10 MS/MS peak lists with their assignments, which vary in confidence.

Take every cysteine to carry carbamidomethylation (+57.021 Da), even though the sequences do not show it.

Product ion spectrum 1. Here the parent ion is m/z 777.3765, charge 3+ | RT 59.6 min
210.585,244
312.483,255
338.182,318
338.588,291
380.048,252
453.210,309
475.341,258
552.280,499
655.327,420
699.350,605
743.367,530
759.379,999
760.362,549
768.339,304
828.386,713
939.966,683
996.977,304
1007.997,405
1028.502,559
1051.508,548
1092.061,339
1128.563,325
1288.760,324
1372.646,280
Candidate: DISPIEDFTGNLSLEFVDYR (high)
Formula: C105H156N24O36
Precursor error: -1.6 ppm
Explained intensity: 45%
Taxon: Staphylococcus aureus
Assigned peaks:
m/z 828.39: y6
m/z 699.35: y5
m/z 1028.50: y8
m/z 1051.51: y18²⁺
m/z 552.28: y4
m/z 655.33: b6
m/z 1008.00: y17²⁺
m/z 338.18: y2
m/z 453.21: y3
m/z 1372.65: b13-NH3

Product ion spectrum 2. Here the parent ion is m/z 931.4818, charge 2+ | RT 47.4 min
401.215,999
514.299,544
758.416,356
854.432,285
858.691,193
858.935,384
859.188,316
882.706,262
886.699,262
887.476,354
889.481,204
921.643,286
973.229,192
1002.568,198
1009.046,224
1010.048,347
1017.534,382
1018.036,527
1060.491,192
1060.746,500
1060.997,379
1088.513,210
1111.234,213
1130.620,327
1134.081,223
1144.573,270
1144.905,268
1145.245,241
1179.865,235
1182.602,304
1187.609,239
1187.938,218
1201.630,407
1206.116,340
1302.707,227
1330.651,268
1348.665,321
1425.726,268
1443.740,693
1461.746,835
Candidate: EETLSTAQLDFLLPER (high)
Formula: C82H132N20O29
Precursor error: +1.1 ppm
Explained intensity: 36%
Taxon: Staphylococcus aureus
Assigned peaks:
m/z 401.22: y3
m/z 1461.75: b13
m/z 1443.74: b13-H2O
m/z 514.30: y4
m/z 1130.62: y9
m/z 1348.67: b12
m/z 1330.65: b12-H2O
m/z 1302.71: y11
m/z 1088.51: b10
m/z 889.48: y7
m/z 1002.57: y8

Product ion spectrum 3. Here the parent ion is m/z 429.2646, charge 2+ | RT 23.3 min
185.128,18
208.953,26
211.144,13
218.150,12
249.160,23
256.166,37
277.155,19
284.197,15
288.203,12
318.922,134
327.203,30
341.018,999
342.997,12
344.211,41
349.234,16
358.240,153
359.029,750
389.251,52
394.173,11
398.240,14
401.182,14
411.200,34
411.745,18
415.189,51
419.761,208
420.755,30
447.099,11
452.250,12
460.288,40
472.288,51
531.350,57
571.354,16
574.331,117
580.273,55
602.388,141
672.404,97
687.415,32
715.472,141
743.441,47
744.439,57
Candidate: LGINATIR (high)
Formula: C37H68N12O11
Precursor error: +1.9 ppm
Explained intensity: 12%
Taxon: Staphylococcus aureus
Assigned peaks:
m/z 574.33: y5
m/z 744.44: y7
m/z 389.25: y3
m/z 344.21: y6²⁺
m/z 460.29: y4
m/z 687.42: y6
m/z 420.76: prec-NH3²⁺
m/z 284.20: b3
m/z 398.24: b4
m/z 452.25: b5-NH3
m/z 288.20: y2

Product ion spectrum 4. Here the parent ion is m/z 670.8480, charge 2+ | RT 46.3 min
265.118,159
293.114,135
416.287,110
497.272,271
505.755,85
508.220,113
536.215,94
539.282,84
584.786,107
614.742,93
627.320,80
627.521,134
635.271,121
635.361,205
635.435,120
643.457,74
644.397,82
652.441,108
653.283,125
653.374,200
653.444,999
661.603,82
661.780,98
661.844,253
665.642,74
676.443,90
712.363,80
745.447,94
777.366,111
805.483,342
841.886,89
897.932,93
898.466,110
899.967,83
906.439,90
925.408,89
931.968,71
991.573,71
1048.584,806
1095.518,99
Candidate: YEGWEFLGIVK (very high)
Formula: C66H93N13O17
Precursor error: +0.2 ppm
Explained intensity: 37%
Assigned peaks:
m/z 1048.58: y9
m/z 805.48: y7
m/z 661.84: prec-H2O²⁺
m/z 265.12: a2
m/z 293.11: b2
m/z 508.22: a4
m/z 416.29: y4
m/z 1095.52: b9
m/z 536.22: b4
m/z 676.44: y6
m/z 925.41: b7
m/z 991.57: y8

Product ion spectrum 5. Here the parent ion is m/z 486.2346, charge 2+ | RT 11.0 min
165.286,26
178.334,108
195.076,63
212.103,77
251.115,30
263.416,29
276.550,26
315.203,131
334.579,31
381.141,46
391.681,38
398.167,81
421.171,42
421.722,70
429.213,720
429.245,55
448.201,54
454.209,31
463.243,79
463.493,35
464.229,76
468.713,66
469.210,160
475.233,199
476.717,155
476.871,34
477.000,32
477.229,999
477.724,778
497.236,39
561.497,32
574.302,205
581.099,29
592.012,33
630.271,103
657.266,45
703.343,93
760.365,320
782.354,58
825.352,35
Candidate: NPGEVCPAK (very high)
Formula: C40H66N12O14S
Precursor error: +0.4 ppm
Explained intensity: 73%
Taxon: Staphylococcus aureus
Assigned peaks:
m/z 477.23: prec-H2O²⁺
m/z 477.72: prec-NH3²⁺
m/z 429.21: y8²⁺
m/z 760.37: y7
m/z 574.30: y5
m/z 475.23: y4
m/z 315.20: y3
m/z 703.34: y6
m/z 398.17: b4
m/z 212.10: b2
m/z 195.08: b2-NH3
m/z 381.14: b4-NH3
m/z 657.27: b6
m/z 497.24: b5
m/z 825.35: b8
m/z 251.12: b3-H2O

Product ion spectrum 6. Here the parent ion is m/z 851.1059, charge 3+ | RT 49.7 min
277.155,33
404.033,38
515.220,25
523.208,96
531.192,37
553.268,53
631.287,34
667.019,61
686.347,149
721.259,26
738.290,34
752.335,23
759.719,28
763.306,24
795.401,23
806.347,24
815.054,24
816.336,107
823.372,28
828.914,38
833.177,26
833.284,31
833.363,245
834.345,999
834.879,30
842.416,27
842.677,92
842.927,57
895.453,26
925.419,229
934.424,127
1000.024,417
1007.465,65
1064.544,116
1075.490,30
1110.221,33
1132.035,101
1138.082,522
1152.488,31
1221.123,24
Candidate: LYFEPLTEEDVM(+15.99)NIINLEKPK (low)
Assigned peaks:
m/z 1138.08: y19²⁺
m/z 1000.02: y17²⁺
m/z 1064.54: y18²⁺
m/z 553.27: b4
m/z 277.16: b2

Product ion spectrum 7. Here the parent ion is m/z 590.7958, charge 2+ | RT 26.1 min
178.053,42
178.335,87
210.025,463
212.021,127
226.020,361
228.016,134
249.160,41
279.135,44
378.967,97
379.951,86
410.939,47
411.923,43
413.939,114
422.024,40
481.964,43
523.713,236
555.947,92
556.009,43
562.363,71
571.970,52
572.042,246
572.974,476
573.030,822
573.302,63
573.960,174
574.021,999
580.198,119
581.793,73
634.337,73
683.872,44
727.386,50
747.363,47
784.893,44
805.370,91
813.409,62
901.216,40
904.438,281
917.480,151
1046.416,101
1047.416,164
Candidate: IYVDTDADLR (low)
Assigned peaks:
m/z 904.44: y8
m/z 805.37: y7
m/z 581.79: prec-H2O²⁺
m/z 249.16: a2

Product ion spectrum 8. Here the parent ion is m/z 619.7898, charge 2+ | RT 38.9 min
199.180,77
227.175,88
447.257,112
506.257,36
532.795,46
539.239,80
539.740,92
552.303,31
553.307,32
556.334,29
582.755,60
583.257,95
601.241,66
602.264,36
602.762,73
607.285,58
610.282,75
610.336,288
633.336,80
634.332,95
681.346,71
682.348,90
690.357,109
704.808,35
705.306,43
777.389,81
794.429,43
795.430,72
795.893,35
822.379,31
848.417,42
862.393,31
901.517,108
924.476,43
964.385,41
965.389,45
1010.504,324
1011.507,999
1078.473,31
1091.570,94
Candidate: DFQDVMDQIK (low)
Assigned peaks:
m/z 634.33: y5
m/z 848.42: y7

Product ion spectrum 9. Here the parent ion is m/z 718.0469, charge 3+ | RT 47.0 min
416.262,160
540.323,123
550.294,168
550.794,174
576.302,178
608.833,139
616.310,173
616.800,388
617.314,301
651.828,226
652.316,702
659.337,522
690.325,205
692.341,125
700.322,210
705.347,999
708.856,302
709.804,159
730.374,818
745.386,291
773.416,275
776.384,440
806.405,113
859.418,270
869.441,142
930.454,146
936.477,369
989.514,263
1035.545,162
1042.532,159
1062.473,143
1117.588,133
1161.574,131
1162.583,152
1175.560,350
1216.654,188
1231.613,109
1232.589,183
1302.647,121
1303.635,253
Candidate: TIAQSFGTPTIVYDELQIR (high)
Formula: C97H154N24O31
Precursor error: -1.1 ppm
Explained intensity: 13%
Assigned peaks:
m/z 936.48: y7
m/z 773.42: y6
m/z 1216.65: b12
m/z 1035.55: y8
m/z 416.26: y3
m/z 1117.59: b11
m/z 806.41: b8

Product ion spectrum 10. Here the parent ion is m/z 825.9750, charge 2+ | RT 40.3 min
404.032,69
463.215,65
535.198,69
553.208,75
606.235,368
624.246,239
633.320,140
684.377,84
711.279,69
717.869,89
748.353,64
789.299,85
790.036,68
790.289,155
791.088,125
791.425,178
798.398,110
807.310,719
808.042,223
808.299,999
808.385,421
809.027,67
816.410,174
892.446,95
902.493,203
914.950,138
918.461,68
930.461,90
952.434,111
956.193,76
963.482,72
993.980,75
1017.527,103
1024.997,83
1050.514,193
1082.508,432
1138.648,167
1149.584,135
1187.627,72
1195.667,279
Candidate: ALVTAGPTIEVIDPVR (low)
Assigned peaks:
m/z 1195.67: y11
m/z 1138.65: y10
m/z 684.38: y13²⁺

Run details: Sample species: Staphylococcus aureus. Conditions of this sample: strain: USA300 JE2; material: cells; medium: tryptic soy agar with 100 mM MgCl2; time: 24 h growth; extract: streptavidin enrichment of probe-labelled proteins. The protease used was trypsin. The mass spectrometer used was LTQ Orbitrap, with CID as the fragmentation method.